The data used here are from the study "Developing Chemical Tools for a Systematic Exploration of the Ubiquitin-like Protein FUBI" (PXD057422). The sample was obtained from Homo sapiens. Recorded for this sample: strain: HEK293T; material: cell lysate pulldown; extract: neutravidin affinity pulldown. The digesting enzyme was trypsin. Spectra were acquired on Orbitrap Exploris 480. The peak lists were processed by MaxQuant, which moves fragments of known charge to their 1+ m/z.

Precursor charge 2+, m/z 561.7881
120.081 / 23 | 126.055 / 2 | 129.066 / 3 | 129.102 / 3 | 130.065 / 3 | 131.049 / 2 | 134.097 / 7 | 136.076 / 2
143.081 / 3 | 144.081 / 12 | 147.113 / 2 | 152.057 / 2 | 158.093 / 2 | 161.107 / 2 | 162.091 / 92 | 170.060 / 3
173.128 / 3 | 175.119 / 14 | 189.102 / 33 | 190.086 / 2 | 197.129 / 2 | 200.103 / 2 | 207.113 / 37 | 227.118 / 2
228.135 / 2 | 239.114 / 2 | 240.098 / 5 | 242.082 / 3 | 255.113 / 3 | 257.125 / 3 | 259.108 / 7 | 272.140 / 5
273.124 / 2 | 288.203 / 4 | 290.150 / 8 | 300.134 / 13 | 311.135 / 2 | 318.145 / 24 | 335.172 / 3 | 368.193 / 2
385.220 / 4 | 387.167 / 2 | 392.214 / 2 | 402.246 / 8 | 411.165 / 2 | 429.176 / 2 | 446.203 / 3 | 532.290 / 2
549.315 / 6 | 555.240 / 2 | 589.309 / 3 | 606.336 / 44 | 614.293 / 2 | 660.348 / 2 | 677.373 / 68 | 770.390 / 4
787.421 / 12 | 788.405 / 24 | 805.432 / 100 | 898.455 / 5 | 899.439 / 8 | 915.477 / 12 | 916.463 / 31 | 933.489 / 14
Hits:
  (+42.01)-FQQAGFNLR (85%)
Monoisotopic mass: 1121.5618 Da
Precursor error: -0.1 ppm
Bonds covered: 8 of 8
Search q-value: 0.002
From protein: Ubiquitin carboxyl-terminal hydrolase 16 (USP16, Q9Y5T5)
Protein positions: 700-708
Precursor neutral mass: 1121.562 Da
Stretches of unproven order: none
Fragment annotation: 120.08 is immonium F | 129.07 is int AG | 158.09 is y1-NH3 | 162.09 is a1 | 175.12 is y1 | 190.09 is b1 | 200.10 is int QA | 228.14 is int NL | 257.13 is int QQ | 288.20 is y2 | 290.15 is a2 | 300.13 is b2-H2O | 318.15 is b2 | 385.22 is y3-NH3 | 402.25 is y3 | 429.18 is b3-NH3 | 446.20 is b3 | 532.29 is y4-NH3 | 549.32 is y4 | 589.31 is y5-NH3 | 606.34 is y5 | 660.35 is y6-NH3 | 677.37 is y6 | 788.41 is y7-NH3 | 805.43 is y7 | 916.46 is y8-NH3 | 933.49 is y8